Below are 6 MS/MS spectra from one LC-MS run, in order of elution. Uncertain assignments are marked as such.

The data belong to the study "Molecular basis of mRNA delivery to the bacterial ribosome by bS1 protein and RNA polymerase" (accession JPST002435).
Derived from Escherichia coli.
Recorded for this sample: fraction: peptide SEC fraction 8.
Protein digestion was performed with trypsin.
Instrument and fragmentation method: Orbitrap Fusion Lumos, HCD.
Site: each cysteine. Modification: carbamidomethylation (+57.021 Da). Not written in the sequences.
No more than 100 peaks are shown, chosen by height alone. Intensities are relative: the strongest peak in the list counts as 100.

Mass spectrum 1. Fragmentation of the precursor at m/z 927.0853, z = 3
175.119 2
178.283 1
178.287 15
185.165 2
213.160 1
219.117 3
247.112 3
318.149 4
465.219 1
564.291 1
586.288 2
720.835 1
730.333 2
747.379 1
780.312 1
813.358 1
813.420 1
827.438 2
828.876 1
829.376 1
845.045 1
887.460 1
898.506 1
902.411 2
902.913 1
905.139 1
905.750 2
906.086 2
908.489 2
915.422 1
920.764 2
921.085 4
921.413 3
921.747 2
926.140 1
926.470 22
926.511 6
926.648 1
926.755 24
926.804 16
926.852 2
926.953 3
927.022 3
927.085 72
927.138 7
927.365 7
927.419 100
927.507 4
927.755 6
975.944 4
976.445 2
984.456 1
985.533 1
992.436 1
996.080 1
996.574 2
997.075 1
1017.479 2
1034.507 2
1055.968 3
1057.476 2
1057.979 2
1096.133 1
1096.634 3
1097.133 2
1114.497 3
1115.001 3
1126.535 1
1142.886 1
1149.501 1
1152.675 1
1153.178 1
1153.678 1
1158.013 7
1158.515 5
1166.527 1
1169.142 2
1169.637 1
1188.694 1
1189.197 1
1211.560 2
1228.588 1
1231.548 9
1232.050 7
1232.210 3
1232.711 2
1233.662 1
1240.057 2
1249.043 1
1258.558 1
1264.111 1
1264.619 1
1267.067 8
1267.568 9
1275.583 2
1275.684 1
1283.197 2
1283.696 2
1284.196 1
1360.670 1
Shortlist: none found

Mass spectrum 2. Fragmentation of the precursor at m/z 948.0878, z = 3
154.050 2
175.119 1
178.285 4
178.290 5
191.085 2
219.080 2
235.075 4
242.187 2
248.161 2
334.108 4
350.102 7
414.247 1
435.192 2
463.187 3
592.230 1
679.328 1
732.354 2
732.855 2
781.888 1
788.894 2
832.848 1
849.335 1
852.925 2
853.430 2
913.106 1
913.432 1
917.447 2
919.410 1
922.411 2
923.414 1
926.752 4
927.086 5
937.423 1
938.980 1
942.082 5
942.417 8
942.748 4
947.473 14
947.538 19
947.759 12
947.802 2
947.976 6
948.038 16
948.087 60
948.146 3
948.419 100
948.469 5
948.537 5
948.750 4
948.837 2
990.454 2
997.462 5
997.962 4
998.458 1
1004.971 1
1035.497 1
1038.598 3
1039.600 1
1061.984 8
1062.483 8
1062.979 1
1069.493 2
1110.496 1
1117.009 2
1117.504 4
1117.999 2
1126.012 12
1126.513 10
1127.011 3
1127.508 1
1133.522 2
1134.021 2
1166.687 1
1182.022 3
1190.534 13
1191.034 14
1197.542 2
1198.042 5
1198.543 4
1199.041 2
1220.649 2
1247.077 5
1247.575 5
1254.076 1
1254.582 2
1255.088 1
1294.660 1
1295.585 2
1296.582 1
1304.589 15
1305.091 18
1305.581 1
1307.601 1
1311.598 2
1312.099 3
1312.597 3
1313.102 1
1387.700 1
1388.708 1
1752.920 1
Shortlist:
- SM[Oxidation]DLEQECEQLREE[Methyl]LNETNSETK, 0.35
- SM[Oxidation]DLEQECEQLREELNE[Methyl]TNSETK, 0.35
- SM[Oxidation]DLEQECEQLRE[Methyl]ELNETNSETK, 0.15
Labelled peaks, taking the likeliest candidate:
* 235.075 = b_2
* 248.161 = y_2
* 350.102 = b_3
* 435.192 = a_4
* 463.187 = b_4
* 592.230 = b_5
* 679.328 = y_6
* 732.354 = y_12++
* 732.855 = y_12++ 13C
* 788.894 = y_13++
* 832.848 = b_13++
* 849.335 = b_7
* 852.925 = y_14++
* 853.430 = y_14++ 13C
* 917.447 = y_15++
* 922.411 = y_8
* 923.414 = y_8 13C
* 926.752 = precursor-CH4SO+++
* 927.086 = precursor-CH4SO+++ 13C
* 942.082 = precursor-H2O+++
* 942.417 = precursor-H2O+++ 13C
* 942.748 = precursor-H2O+++ 13C2
* 948.087 = precursor+++
* 948.419 = precursor+++ 13C
* 948.750 = precursor+++ 13C2
* 997.462 = y_16++
* 997.962 = y_16++ 13C
* 998.458 = y_16++ 13C2
* 1035.497 = y_9
* 1061.984 = y_17++
* 1062.483 = y_17++ 13C
* 1062.979 = y_17++ 13C2
* 1117.009 = y_18-H2O++
* 1117.504 = y_18-NH3++
* 1117.999 = y_18-NH3++ 13C
* 1126.012 = y_18++
* 1126.513 = y_18++ 13C
* 1127.011 = y_18++ 13C2
* 1127.508 = y_18++ 13C3
* 1182.022 = y_19-NH3++
* 1190.534 = y_19++
* 1191.034 = y_19++ 13C
* 1247.077 = y_20++
* 1247.575 = y_20++ 13C
* 1295.585 = y_21-H2O++
* 1304.589 = y_21++
* 1305.091 = y_21++ 13C
* 1305.581 = y_21++ 13C2
* 1307.601 = y_11

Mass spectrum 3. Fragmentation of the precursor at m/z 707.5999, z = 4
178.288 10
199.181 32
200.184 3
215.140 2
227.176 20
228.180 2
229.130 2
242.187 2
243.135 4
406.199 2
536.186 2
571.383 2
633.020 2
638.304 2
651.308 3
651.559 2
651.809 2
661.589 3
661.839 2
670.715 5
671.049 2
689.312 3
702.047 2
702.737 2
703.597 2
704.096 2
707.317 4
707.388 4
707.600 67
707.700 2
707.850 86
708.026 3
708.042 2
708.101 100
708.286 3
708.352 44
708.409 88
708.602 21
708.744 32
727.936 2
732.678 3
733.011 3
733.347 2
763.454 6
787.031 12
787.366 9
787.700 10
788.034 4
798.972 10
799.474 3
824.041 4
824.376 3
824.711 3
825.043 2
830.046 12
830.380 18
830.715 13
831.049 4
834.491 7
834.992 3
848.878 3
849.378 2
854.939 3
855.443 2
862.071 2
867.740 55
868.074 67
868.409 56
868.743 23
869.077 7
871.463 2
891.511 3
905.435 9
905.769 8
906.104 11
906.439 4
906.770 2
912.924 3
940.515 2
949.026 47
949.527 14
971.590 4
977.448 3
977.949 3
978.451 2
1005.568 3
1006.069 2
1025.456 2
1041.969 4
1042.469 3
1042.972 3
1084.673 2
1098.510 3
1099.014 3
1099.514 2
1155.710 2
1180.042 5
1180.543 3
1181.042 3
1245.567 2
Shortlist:
- LLLEYLEEKYEEHLYE[Methyl]RDEGDK, 0.40
- LLLEYLEEKYEEHLYER[Methyl]DEGDK, 0.25
- LLLEYLEEKYEEHLYERD[Methyl]EGDK, 0.20
- LLLEYLEEKYEEHLYERDE[Methyl]GDK, 0.05
Labelled peaks, taking the likeliest candidate:
* 199.181 = a_2
* 200.184 = a_2 13C
* 215.140 = int LE-CO
* 227.176 = b_2
* 228.180 = b_2 13C
* 243.135 = int LE
* 406.199 = int LEY
* 638.304 = y_10++
* 707.600 = precursor++++
* 707.850 = precursor++++ 13C
* 708.101 = precursor++++ 13C2
* 708.352 = precursor++++ 13C3
* 732.678 = y_17+++
* 733.011 = y_17+++ 13C
* 733.347 = y_17+++ 13C2
* 787.031 = y_18+++
* 787.366 = y_18+++ 13C
* 787.700 = y_18+++ 13C2
* 788.034 = y_18+++ 13C3
* 830.046 = y_19+++
* 830.380 = y_19+++ 13C
* 830.715 = y_19+++ 13C2
* 831.049 = y_19+++ 13C3
* 848.878 = y_13++
* 849.378 = y_13++ 13C
* 867.740 = y_20+++
* 868.074 = y_20+++ 13C
* 868.409 = y_20+++ 13C2
* 868.743 = y_20+++ 13C3
* 905.435 = y_21+++
* 905.769 = y_21+++ 13C
* 906.104 = y_21+++ 13C2
* 906.439 = y_21+++ 13C3
* 912.924 = y_14++
* 977.448 = y_15++
* 977.949 = y_15++ 13C
* 978.451 = y_15++ 13C2
* 1025.456 = y_8
* 1041.969 = y_16++
* 1042.469 = y_16++ 13C
* 1042.972 = y_16++ 13C2
* 1098.510 = y_17++
* 1099.014 = y_17++ 13C
* 1099.514 = y_17++ 13C2
* 1180.042 = y_18++
* 1180.543 = y_18++ 13C
* 1181.042 = y_18++ 13C2

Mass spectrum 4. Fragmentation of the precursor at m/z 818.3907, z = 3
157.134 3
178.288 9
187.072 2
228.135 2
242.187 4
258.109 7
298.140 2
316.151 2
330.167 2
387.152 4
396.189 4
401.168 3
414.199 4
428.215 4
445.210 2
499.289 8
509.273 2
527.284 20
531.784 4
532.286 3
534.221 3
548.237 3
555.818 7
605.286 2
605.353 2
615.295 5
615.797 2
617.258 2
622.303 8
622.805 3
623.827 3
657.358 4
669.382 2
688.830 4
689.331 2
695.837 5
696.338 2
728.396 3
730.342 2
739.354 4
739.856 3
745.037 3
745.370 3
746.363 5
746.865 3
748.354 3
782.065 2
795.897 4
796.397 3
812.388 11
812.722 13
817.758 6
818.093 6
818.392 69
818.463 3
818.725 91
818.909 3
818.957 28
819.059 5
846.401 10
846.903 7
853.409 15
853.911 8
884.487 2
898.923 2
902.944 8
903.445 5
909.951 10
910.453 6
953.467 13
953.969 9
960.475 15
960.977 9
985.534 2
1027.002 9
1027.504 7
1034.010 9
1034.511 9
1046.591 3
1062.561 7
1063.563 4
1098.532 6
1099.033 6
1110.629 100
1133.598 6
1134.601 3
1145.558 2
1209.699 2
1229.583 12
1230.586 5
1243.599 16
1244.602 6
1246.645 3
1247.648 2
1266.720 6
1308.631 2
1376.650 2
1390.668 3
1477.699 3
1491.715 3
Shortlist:
- AGEEFTIDVTFPEEYHAE[Methyl]NLK, 0.25
- AGEEFTIDVTFPEE[Methyl]YHAENLK, 0.05
- AGEEFTIDVTFPE[Methyl]EYHAENLK, 0.05
Labelled peaks, taking the likeliest candidate:
* 242.187 = y_2-H2O
* 258.109 = b_3
* 298.140 = int DVT-H2O
* 316.151 = int DVT
* 330.167 = int TID
* 387.152 = b_4
* 499.289 = y_4-H2O
* 534.221 = b_5
* 617.258 = b_6-H2O
* 622.303 = y_10++
* 622.805 = y_10++ 13C
* 695.837 = y_11++
* 696.338 = y_11++ 13C
* 730.342 = b_7-H2O
* 746.363 = y_12++
* 746.865 = y_12++ 13C
* 748.354 = b_7
* 795.897 = y_13++
* 796.397 = y_13++ 13C
* 812.388 = precursor-H2O+++
* 812.722 = precursor-H2O+++ 13C
* 818.392 = precursor+++
* 818.725 = precursor+++ 13C
* 819.059 = precursor+++ 13C2
* 853.409 = y_14++
* 853.911 = y_14++ 13C
* 909.951 = y_15++
* 910.453 = y_15++ 13C
* 960.475 = y_16++
* 960.977 = y_16++ 13C
* 1034.010 = y_17++
* 1034.511 = y_17++ 13C
* 1098.532 = y_18++
* 1099.033 = y_18++ 13C
* 1243.599 = y_10
* 1244.602 = y_10 13C
* 1390.668 = y_11
* 1491.715 = y_12

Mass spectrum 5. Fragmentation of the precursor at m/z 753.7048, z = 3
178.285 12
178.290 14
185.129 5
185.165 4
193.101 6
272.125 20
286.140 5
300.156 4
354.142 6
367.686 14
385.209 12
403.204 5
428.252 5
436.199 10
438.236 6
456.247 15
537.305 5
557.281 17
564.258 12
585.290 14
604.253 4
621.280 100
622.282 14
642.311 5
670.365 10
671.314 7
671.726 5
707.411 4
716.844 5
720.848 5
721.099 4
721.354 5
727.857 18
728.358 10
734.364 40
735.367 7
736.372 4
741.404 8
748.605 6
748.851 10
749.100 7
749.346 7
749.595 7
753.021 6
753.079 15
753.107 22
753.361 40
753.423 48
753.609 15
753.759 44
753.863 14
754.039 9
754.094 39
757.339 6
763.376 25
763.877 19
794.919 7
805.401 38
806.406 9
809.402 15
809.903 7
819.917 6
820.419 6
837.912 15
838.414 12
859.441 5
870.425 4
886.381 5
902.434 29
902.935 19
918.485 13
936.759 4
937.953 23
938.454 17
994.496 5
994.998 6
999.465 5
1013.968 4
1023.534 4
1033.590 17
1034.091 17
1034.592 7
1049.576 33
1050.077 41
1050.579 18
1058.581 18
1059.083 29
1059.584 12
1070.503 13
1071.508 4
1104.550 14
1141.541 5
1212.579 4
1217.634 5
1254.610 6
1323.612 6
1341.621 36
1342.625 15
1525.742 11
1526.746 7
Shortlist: not identified

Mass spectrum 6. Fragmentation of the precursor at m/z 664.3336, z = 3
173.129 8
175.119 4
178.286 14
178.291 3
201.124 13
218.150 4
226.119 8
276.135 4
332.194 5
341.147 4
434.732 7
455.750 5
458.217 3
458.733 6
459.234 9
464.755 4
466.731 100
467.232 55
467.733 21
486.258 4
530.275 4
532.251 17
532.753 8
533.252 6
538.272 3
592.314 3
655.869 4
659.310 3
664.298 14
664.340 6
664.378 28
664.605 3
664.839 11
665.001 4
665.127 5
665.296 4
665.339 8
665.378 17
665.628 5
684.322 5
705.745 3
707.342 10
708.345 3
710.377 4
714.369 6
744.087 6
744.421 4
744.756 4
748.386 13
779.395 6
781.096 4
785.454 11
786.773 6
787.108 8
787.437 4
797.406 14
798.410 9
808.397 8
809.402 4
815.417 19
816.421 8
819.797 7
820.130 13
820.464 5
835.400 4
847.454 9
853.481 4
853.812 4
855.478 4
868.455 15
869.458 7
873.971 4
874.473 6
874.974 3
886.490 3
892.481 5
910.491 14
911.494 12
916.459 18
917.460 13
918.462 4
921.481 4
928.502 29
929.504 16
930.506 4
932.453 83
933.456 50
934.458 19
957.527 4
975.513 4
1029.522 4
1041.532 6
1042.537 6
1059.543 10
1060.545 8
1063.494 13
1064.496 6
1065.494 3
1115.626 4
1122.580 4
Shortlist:
- LSLGDLDTLMPQDM[Oxidation]INAK, 0.99
Mods: oxidation on M14
Monoisotopic mass: 1989.9751 Da
Bond coverage: 11 of 17
Order not shown by the fragments: L1-S2, L3-D5, L6-D7, M14-I15, A17-K18
Labelled peaks:
* 173.129 = a_2
* 201.124 = b_2
* 218.150 = y_2
* 226.119 = int PQ
* 332.194 = y_3
* 341.147 = int PQD
* 434.732 = y_8-CH4SO++
* 458.217 = y_8-NH3++
* 466.731 = y_8++
* 467.232 = y_8++ 13C
* 467.733 = y_8++ 13C2
* 486.258 = b_5
* 532.251 = y_9++
* 532.753 = y_9++ 13C
* 533.252 = y_9++ 13C2
* 592.314 = y_5
* 707.342 = y_6
* 708.345 = y_6 13C
* 714.369 = b_7
* 797.406 = b_8-H2O
* 798.410 = b_8-H2O 13C
* 815.417 = b_8
* 816.421 = b_8 13C
* 835.400 = y_7
* 868.455 = y_8-CH4SO
* 869.458 = y_8-CH4SO 13C
* 910.491 = b_9-H2O
* 911.494 = b_9-H2O 13C
* 928.502 = b_9
* 929.504 = b_9 13C
* 930.506 = b_9 13C2
* 932.453 = y_8
* 933.456 = y_8 13C
* 934.458 = y_8 13C2
* 1041.532 = b_10-H2O
* 1042.537 = b_10-H2O 13C
* 1059.543 = b_10
* 1060.545 = b_10 13C
* 1063.494 = y_9
* 1064.496 = y_9 13C
* 1065.494 = y_9 13C2